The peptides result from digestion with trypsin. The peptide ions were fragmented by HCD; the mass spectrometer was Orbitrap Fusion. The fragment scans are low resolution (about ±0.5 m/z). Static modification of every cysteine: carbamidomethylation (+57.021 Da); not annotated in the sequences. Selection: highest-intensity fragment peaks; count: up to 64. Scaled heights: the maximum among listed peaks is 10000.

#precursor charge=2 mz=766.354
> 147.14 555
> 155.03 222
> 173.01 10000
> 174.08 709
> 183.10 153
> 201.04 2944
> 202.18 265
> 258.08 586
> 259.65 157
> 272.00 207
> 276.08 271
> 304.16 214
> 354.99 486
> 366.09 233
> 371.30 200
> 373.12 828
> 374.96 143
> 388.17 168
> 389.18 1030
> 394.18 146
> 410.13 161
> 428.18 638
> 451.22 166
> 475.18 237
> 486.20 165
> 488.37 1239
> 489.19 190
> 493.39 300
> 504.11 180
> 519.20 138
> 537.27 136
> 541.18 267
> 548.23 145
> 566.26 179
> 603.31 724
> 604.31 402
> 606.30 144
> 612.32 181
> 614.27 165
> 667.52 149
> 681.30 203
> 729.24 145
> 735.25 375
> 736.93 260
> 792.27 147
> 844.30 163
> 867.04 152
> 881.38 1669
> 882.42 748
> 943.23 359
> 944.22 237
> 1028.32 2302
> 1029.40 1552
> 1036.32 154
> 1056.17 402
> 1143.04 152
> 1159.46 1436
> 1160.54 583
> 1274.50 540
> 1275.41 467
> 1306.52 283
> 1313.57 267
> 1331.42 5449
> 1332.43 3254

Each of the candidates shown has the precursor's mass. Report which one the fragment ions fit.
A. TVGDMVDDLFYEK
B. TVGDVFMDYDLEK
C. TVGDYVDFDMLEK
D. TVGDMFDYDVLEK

Option D: TVGDMFDYDVLEK. For the b and y ions, the match counts are 11 for A, 13 for B, 10 for C and 15 for D.

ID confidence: very strong, 99%
Peak labels:
  147.14 y1+
  276.08 y2+
  389.18 y3+
  488.37 y4+
  603.31 y5+
  881.38 y7+
  1028.32 y8+
  1159.46 y9+
  1274.50 y10+
  1331.42 y11+
  201.04 b2+
  373.12 b4+
  1313.57 y11-H2O+
  183.10 b2-H2O+
  354.99 b4-H2O+
  173.01 a2+
  489.19 y4+ M+1
  882.42 y7+ M+1
  1029.40 y8+ M+1
  1160.54 y9+ M+1
  1275.41 y10+ M+1
  1332.43 y11+ M+1